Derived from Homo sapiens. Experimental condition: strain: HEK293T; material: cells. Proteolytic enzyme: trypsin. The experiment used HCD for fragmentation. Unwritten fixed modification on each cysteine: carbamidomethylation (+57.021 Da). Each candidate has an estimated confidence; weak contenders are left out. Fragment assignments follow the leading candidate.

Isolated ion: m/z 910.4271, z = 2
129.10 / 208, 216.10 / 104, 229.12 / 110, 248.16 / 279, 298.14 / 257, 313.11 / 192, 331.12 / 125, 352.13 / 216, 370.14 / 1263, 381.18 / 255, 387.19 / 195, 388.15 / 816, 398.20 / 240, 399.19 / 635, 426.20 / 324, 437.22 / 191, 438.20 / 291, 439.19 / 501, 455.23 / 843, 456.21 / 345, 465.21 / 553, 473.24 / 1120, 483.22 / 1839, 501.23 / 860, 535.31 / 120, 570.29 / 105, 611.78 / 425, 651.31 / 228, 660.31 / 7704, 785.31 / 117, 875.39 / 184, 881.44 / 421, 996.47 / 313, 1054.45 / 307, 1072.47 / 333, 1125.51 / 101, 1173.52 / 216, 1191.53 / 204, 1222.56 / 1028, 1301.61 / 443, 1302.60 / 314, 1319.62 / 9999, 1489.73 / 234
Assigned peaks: 129.10 [y1-H2O]; 216.10 [internal-GGT]; 248.16 [y2]; 313.11 [b4-H2O]; 331.12 [b4]; 370.14 [b5-H2O]; 388.15 [b5]; 473.24 [a6]; 483.22 [b6-H2O]; 501.23 [b6]; 535.31 [y5]; 611.78 [y11 2+]; 651.31 [y12-H2O 2+]; 660.31 [y12 2+]; 881.44 [y8]; 996.47 [y9]; 1125.51 [y10]; 1222.56 [y11]; 1301.61 [y12-H2O]; 1302.60 [y12-NH3]; 1319.62 [y12]; 1489.73 [y14]
Best candidate: DGGTGLPPEDCSVSSITK (near certain, 99%)
Chemical formula: C74H122N20O31S
Matched intensity: 81%
From protein: CWF19-like protein 2 (CWF19L2, Q2TBE0)
Location: 204-221
Protein's organism: Homo sapiens
Neutral mass: 1818.840 Da
Order not shown by the fragments: D1-T4, C11-V13, S14-I16, T17-K18